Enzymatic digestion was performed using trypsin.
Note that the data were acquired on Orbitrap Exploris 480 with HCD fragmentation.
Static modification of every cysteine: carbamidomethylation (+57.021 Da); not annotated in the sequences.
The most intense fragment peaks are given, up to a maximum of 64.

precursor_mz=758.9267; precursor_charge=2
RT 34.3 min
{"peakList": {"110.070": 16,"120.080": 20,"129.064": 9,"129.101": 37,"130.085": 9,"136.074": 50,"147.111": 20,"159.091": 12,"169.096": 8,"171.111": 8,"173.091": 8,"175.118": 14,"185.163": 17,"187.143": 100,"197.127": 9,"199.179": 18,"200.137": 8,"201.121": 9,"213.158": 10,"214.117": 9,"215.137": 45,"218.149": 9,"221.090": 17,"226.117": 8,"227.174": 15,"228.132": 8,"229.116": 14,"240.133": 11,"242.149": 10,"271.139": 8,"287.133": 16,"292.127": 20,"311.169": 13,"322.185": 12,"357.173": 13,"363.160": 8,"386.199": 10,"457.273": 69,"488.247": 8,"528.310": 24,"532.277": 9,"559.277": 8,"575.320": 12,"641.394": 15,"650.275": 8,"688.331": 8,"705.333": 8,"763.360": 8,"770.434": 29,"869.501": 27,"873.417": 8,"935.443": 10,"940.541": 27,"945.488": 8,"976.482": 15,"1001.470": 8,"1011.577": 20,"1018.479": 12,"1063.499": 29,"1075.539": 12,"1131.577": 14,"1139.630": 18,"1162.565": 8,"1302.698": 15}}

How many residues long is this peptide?
Residues: 16.

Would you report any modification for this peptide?
None.

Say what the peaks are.
m/z 129.101: y1-H2O
m/z 130.085: y1-NH3
m/z 136.074: imm Y
m/z 147.111: y1
m/z 169.096: int AP
m/z 171.111: int AV
m/z 187.143: a2
m/z 197.127: b2-H2O
m/z 200.137: y2-H2O
m/z 201.121: y2-NH3
m/z 214.117: int AAA
m/z 215.137: b2
m/z 218.149: y2
m/z 221.090: int YG
m/z 229.116: int VE
m/z 240.133: int APA
m/z 271.139: int GAAA
m/z 292.127: int YGA
m/z 311.169: int APAA
m/z 457.273: y5
m/z 488.247: b5-H2O
m/z 528.310: y6
m/z 559.277: b6-H2O
m/z 641.394: y7
m/z 770.434: y8
m/z 869.501: y9
m/z 940.541: y10
m/z 1011.577: y11
m/z 1139.630: y13
m/z 1302.698: y14

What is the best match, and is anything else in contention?
1) TIYGAAAVELAPAAAK | 0.90
Likely interfering peptide: GALDVGATAINEEMK, charge 2, m/z 759.88; its peaks: b2 129.064, b3 242.149, b4 357.173, y5 650.275, y6 763.360, y8 935.443, y10 1063.499, y11 1162.565